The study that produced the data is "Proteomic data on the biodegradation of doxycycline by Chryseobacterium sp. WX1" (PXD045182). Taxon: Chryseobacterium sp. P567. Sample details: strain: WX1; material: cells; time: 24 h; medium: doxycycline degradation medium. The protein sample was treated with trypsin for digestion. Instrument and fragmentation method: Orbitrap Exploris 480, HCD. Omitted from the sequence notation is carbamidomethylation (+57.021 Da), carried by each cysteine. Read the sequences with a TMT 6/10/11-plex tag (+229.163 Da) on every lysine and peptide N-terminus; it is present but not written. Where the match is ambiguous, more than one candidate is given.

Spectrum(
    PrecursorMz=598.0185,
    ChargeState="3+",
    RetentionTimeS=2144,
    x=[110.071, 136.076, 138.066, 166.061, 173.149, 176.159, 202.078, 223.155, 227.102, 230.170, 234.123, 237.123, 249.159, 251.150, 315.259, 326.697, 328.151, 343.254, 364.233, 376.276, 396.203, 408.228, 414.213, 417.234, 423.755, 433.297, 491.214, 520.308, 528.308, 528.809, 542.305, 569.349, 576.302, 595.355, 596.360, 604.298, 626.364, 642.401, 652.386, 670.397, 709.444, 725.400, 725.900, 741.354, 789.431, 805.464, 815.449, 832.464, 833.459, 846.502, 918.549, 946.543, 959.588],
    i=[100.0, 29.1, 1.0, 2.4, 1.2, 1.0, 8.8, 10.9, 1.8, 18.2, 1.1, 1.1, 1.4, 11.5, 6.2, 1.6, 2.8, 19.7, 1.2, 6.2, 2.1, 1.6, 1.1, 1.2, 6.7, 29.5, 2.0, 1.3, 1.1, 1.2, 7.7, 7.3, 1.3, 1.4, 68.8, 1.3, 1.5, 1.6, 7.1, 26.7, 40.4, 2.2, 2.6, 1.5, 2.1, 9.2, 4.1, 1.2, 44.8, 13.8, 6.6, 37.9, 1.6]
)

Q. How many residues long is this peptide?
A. Number of residues: 11.

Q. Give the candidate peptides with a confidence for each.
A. {"LPETYIHLYGK": "high"}

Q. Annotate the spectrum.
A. immonium H 110.071 | immonium Y 136.076 | int(IH-CO) 223.155 | int(PE) 227.102 | tag ion 230.170 | int(IH) 251.150 | a1 315.259 | int(PET) 328.151 | b1 343.254 | int(IHL) 364.233 | y1 376.276 | int(YIH) 414.213 | y5²⁺ 423.755 | y2 433.297 | int(PETY) 491.214 | b7²⁺ 542.305 | b3 569.349 | y3 596.360 | int(PETYI) 604.298 | a4 642.401 | b4-H2O 652.386 | b4 670.397 | y4 709.444 | y10²⁺ 725.400 | y10²⁺ iso1 725.900 | int(PETYIH) 741.354 | a5 805.464 | b5-H2O 815.449 | b5 833.459 | y5 846.502 | a6 918.549 | b6 946.543 | y6 959.588